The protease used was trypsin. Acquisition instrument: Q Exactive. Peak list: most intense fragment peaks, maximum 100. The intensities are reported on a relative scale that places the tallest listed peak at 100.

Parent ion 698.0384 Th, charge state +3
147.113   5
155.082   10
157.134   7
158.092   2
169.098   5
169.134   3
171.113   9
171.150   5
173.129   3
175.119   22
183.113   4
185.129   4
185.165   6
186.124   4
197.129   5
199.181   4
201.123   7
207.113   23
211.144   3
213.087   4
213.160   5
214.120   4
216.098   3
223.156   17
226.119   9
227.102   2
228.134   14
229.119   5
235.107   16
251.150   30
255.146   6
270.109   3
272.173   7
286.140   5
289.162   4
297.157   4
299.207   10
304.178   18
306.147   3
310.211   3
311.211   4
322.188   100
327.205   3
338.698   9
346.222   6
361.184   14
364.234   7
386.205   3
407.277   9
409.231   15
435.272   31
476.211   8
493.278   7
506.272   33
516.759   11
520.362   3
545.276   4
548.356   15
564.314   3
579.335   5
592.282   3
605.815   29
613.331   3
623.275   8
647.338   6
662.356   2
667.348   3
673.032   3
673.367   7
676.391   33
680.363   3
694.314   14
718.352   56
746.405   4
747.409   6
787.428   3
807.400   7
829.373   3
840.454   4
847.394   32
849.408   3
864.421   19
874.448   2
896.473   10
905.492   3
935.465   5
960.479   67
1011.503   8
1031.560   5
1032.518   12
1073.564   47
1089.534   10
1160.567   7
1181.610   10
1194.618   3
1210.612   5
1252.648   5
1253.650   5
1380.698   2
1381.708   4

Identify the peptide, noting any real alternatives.
LGGVASGAVQAGLDGYPGLPHR
ID confidence: 0.98
Could also be: -

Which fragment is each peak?
158.092 (y(1)-NH3); 171.113 (b(2)); 175.119 (y(1)); 228.134 (b(3)); 299.207 (a(4)); 327.205 (b(4)); 338.698 (y(6)²⁺); 409.231 (y(3)); 579.335 (y(5)); 613.331 (b(8)); 676.391 (y(6)); 840.454 (b(10)); 874.448 (y(18)-H2O²⁺); 896.473 (y(8)); 1011.503 (y(9)); 1181.610 (y(11)); 1252.648 (y(12)); 1253.650 (b(15)); 1380.698 (y(13))
Another precursor seems to contribute: ALHLLEPDFSPR [z=2] - 185.129 (b(2)); 272.173 (y(2)); 322.188 (b(3)); 435.272 (b(4)); 506.272 (y(4)); 548.356 (b(5)); 718.352 (y(6)); 847.394 (y(7)); 960.479 (y(8)); 1073.564 (y(9))